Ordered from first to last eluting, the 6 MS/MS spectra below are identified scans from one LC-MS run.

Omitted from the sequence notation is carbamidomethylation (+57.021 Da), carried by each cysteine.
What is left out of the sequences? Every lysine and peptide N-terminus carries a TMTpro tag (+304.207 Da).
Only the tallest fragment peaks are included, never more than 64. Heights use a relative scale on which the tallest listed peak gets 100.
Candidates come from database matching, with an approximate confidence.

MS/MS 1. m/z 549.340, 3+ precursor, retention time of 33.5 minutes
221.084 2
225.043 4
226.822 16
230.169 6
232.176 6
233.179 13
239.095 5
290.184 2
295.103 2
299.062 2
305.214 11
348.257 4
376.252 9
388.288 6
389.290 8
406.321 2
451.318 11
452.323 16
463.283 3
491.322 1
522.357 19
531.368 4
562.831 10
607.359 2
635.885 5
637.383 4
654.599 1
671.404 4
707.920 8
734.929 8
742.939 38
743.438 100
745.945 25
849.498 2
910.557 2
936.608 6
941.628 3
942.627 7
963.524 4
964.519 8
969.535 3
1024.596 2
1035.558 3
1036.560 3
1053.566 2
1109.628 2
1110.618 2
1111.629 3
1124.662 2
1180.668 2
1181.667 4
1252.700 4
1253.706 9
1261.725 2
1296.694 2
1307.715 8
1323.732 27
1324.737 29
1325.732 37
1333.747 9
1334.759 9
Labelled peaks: 305.214 is cleaved tag, 348.257 is a1, 376.252 is b1, 451.318 is y1, 463.283 is b2, 522.357 is y2, 562.831 is b5²⁺, 635.885 is y6²⁺, 637.383 is y3, 1124.662 is b5
Match: ASNKDAK
Est. probability: 0.90
Also possible: n/a
Modifications: only the fixed ones; Intensity explained: 14%; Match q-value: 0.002; Stretches of unproven order: N3-K4

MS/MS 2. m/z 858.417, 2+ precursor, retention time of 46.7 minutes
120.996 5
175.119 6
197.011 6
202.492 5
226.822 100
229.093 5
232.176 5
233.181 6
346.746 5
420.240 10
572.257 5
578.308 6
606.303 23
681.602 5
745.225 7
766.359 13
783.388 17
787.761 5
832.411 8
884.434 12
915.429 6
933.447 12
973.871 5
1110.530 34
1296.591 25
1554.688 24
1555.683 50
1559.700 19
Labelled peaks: 175.119 is y1, 229.093 is int NN, 420.240 is b1, 572.257 is y4-NH3, 578.308 is a3, 606.303 is b3, 766.359 is y6-NH3, 783.388 is y6, 884.434 is y7, 915.429 is b6-H2O, 933.447 is b6, 1110.530 is y9, 1296.591 is y11
Match: DGEPETPPNNWR
Est. probability: 0.90
Also possible: n/a
Modifications: only the fixed ones; Intensity explained: 41%; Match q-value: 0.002; Stretches of unproven order: G2-E3, P4-E5, P7-W11

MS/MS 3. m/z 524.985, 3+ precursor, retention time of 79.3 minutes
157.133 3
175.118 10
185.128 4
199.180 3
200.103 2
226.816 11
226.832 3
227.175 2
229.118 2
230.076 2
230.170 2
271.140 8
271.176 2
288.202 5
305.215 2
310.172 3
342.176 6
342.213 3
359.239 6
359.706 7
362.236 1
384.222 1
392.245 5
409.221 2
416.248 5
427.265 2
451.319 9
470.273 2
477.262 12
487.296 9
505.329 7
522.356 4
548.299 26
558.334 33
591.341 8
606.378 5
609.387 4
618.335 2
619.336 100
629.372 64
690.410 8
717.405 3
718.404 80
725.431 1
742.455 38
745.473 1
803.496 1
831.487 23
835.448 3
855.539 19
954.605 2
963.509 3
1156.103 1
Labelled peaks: 157.133 is int LA-CO, 175.118 is y1, 185.128 is int LA, 199.180 is int LL-CO, 200.103 is int AQ, 227.175 is int LL, 271.140 is int AAQ, 271.176 is y2-NH3, 288.202 is y2, 305.215 is cleaved tag, 342.176 is int AAQA, 342.213 is y3-NH3, 359.239 is y3, 362.236 is b1, 384.222 is int LAAQ, 470.273 is y4-NH3, 477.262 is b2, 487.296 is y4, 548.299 is b3, 558.334 is y5, 591.341 is a4, 619.336 is b4, 629.372 is y6, 690.410 is a5, 718.404 is b5, 725.431 is y7-NH3, 742.455 is y7, 803.496 is a6, 831.487 is b6, 855.539 is y8, 954.605 is y9
Match: GDAAVLLAAQAIR
Est. probability: 0.99
Also possible: n/a
Modifications: only the fixed ones; Intensity explained: 85%; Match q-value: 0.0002; Stretches of unproven order: none
Probably mixed in: SLTNDQIVEALSAK/4 at m/z 525.06, with 451.319 is y1, 505.329 is b2, 522.356 is y2, 606.378 is b3, 609.387 is y3, 835.448 is b5, 963.509 is b6

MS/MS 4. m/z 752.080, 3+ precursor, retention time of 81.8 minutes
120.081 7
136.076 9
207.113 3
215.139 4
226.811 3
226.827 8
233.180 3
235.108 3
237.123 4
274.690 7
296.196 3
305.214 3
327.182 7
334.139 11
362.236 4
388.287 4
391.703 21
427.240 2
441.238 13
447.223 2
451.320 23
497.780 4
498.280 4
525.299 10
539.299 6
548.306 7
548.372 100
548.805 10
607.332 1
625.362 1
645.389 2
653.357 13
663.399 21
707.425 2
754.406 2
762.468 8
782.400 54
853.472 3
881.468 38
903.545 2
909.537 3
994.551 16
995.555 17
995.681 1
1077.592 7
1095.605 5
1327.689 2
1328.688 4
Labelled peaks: 120.081 is immonium F, 136.076 is immonium Y, 207.113 is int SF-CO, 215.139 is int IT, 235.108 is int SF, 274.690 is y2²⁺, 305.214 is cleaved tag, 362.236 is b1, 451.320 is y1, 525.299 is b2, 548.372 is y2, 625.362 is a3, 645.389 is y3-H2O, 653.357 is b3, 663.399 is y3, 754.406 is a4, 762.468 is y4, 782.400 is b4, 853.472 is a5, 881.468 is b5, 909.537 is y5, 994.551 is b6, 995.555 is b6 M+1, 1077.592 is b7-H2O, 1095.605 is b7, 1327.689 is b9-H2O
Match: GYQEVITYSFVDPK
Est. probability: 0.99
Also possible: n/a
Modifications: only the fixed ones; Intensity explained: 75%; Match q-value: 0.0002; Stretches of unproven order: Y8-S9

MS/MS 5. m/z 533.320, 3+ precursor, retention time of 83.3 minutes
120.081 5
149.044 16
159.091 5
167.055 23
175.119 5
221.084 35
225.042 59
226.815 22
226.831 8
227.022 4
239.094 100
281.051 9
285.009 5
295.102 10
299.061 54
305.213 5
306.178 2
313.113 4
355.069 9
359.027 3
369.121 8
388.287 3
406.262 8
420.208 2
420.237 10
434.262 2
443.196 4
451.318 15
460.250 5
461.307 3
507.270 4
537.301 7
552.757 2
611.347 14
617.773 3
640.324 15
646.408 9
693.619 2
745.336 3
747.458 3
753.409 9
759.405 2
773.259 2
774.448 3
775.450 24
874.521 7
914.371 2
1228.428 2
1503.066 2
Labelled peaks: 305.213 is cleaved tag, 306.178 is y2²⁺, 420.237 is b1, 451.318 is y1, 611.347 is y2, 646.408 is b3, 747.458 is a4, 775.450 is b4, 874.521 is b5
Match: DILEVICK
Est. probability: 0.90
Also possible: n/a
Modifications: only the fixed ones; Intensity explained: 16%; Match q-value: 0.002; Stretches of unproven order: none

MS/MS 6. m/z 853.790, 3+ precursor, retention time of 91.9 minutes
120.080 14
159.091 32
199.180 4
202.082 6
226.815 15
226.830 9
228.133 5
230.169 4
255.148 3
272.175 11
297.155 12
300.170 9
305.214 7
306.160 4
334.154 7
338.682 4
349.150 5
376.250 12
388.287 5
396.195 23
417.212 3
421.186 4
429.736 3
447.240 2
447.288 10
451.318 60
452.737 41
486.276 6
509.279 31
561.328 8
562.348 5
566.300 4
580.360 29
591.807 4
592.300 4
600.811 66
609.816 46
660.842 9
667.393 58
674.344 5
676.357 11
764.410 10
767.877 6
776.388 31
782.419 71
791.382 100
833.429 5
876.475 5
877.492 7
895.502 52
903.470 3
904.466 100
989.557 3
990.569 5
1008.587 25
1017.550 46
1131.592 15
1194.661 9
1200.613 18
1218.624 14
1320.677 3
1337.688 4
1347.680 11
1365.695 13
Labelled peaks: 120.080 is immonium F, 159.091 is immonium W, 202.082 is int NS, 228.133 is int LN, 272.175 is int WL-CO, 300.170 is int WL, 305.214 is cleaved tag, 306.160 is int FW-CO, 334.154 is int FW, 349.150 is int NSF, 376.250 is b1, 421.186 is int SFW, 447.240 is int FWL, 447.288 is b2, 451.318 is y1, 561.328 is b3, 562.348 is y2-H2O, 580.360 is y2, 667.393 is y3, 676.357 is b4, 764.410 is y4-H2O, 782.419 is y4, 791.382 is b5, 876.475 is y12-NH3²⁺, 877.492 is y5-H2O, 895.502 is y5, 904.466 is b6, 989.557 is a7, 990.569 is y6-H2O, 1008.587 is y6, 1017.550 is b7, 1131.592 is b8, 1194.661 is y7, 1200.613 is b9-H2O, 1218.624 is b9, 1337.688 is a10, 1347.680 is b10-H2O, 1365.695 is b10
Match: AANDDLLNSFWLLDSEK
Est. probability: 0.99
Also possible: n/a
Modifications: only the fixed ones; Intensity explained: 70%; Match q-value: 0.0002; Stretches of unproven order: none

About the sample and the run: The peptides result from digestion with trypsin. Run on Orbitrap Fusion Lumos.